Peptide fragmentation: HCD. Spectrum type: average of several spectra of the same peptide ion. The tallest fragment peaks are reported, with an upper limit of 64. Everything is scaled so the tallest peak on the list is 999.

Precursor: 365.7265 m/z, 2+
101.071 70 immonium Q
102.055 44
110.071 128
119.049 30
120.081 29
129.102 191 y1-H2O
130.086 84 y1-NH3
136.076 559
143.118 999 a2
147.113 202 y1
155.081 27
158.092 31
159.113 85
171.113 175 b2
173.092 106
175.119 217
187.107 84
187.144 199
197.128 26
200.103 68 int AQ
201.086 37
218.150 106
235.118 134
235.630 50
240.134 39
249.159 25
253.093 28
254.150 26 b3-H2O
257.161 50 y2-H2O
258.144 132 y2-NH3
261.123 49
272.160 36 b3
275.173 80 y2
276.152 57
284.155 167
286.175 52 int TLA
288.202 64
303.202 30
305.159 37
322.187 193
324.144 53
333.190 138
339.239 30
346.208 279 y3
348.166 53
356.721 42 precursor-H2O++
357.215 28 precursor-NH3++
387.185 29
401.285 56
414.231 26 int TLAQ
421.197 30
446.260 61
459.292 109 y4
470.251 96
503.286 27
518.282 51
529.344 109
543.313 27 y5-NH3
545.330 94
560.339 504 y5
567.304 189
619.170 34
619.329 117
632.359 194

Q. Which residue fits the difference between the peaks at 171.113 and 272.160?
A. The two peaks differ by 101.047; this matches threonine (T), residue mass 101.048.

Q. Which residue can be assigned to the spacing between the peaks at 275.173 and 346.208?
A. The residue mass of alanine (A) is 71.037, which matches the gap of 71.035.

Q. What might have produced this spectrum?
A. GITLAQK (confidence 99%)

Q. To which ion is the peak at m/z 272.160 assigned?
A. Peak at m/z 272.160, assigned b3: the first 3 residues (GIT), charge 1+.